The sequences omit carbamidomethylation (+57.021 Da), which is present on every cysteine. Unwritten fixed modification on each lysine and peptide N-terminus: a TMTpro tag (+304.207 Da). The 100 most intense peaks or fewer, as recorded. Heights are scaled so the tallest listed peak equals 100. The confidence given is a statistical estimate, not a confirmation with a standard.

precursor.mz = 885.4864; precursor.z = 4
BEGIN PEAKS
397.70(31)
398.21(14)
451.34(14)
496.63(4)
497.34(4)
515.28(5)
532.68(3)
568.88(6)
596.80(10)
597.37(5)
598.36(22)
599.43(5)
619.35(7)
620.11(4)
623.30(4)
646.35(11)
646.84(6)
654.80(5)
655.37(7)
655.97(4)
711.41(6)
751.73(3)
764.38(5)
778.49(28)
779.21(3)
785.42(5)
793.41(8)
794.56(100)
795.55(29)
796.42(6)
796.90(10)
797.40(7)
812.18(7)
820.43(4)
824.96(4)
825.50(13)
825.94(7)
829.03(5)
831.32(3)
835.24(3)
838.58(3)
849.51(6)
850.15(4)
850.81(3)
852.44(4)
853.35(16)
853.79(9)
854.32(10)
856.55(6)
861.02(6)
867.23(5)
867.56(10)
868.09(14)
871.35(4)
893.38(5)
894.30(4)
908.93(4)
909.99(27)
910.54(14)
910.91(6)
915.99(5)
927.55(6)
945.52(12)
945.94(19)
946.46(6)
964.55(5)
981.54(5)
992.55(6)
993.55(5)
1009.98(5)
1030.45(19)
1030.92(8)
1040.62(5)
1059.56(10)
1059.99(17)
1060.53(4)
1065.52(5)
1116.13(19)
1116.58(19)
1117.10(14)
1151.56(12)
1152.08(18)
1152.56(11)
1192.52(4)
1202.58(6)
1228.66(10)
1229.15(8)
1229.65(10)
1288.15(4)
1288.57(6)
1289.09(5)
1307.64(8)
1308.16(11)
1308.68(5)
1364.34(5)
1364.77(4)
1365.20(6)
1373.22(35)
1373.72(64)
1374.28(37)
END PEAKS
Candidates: {"AGDMDVVAEVDGELIAEVLATATGIPVFK": "firm"}
Mods: only the fixed ones | Precursor error: +0.8 ppm | Bonds covered: 11 of 28 | Observed mass: 3537.916 Da
Interpreted peaks: 397.70 y4 2+ or b5 2+, 451.34 y1, 598.36 y2, 599.43 y2 iso1, 794.56 y4, 795.55 y4 iso1, 825.50 y13 2+, 853.35 b14 2+, 861.02 y14 2+, 893.38 b6, 909.99 b15 2+, 945.94 b16 2+, 992.55 b7, 1059.99 b18 2+, 1152.08 b20 2+, 1192.52 b9, 1228.66 b22-H2O 2+, 1373.22 b25 2+ or y24 2+

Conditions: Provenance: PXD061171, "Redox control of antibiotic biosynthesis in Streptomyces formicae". The material is from Streptomyces formicae. Sample details: material: whole-cell biomass; medium: SFM agar; time: 5 days growth. The sample was digested using trypsin. Which instrument and fragmentation? Orbitrap Eclipse and CID. Fragment m/z values are accurate only to about 0.5.